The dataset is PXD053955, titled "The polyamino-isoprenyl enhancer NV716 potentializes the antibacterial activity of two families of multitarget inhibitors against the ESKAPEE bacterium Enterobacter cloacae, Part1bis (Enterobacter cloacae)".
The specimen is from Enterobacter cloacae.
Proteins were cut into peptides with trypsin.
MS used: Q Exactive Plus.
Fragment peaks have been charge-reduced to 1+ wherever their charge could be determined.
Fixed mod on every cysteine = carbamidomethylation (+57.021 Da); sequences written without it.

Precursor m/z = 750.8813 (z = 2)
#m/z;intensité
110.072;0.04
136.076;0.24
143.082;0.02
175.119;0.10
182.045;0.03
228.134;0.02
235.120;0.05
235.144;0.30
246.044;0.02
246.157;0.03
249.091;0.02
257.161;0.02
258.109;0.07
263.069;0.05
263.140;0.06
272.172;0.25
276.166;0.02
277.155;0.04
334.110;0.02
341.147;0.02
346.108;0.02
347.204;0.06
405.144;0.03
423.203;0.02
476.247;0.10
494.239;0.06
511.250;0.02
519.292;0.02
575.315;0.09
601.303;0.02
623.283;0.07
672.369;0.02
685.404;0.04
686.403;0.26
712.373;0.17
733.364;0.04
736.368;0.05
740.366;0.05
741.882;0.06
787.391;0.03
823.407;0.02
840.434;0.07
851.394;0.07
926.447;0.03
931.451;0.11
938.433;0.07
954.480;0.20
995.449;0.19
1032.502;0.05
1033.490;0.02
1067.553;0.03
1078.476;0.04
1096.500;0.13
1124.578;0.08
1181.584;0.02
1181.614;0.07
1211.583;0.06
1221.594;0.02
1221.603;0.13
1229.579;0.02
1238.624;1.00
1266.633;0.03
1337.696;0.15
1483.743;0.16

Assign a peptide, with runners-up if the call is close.
YVGGGLNQHVETAR (0.99)

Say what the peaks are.
1238.624: y12 | 235.144: a2 | 136.076: Y immonium | 954.480: y8 | 712.373: y6 | 1337.696: y13 | 476.247: y4 | 175.119: y1 | 575.315: y5 | 1124.578: y10 | 840.434: y7 | 1181.614: y11 | 263.140: b2 | 494.239: internal QHVE | 741.882: prec-H2O 2+ | 347.204: y3 | 110.072: H immonium | 926.447: b9 | 1067.553: y9 | 246.157: y2 | 228.134: internal LN | 823.407: y7-NH3 | 1221.594: y12-NH3

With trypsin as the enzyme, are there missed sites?
No missed sites.

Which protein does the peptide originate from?
tRNA sulfurtransferase (thiI, A0AAW6S5Y5), residues 127 to 140.

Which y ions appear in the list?
y1, y2, y3, y4, y5, y6, y7, y8, y9, y10, y11, y12 and y13.